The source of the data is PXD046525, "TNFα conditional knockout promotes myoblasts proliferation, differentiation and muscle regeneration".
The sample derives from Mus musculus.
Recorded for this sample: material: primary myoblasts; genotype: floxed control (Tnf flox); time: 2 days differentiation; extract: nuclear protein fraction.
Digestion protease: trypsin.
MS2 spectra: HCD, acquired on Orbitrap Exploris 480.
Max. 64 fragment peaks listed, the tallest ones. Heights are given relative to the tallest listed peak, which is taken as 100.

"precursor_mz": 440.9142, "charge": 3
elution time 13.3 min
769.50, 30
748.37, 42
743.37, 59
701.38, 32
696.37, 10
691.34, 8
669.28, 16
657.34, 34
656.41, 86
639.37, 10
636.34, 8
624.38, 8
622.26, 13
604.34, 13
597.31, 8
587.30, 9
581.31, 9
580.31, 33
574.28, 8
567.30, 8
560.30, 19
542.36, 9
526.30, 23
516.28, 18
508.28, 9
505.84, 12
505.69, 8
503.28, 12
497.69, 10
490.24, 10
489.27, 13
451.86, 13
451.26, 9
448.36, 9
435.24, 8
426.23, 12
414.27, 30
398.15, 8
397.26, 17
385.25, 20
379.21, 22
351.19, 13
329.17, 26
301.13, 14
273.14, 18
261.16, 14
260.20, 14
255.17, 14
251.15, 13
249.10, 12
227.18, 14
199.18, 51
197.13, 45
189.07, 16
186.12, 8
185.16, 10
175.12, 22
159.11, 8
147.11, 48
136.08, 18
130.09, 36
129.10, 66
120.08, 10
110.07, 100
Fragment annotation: y1 147.11 | y4 503.28 | y5 604.34 | y6 701.38 | y6^2 351.19 | b3 379.21 | y1-18 129.10 | y1-17 130.09 | y5-17 587.30 | prec-17^3 435.24 | immonium H 110.07
Candidate sequences:
  IQHLQPTVQEK (0.99)
Chemical formula: C58H97N17O18 | Precursor error: +0.8 ppm | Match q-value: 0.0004 | Protein's organism: Mus musculus | Measured neutral mass: 1319.721 Da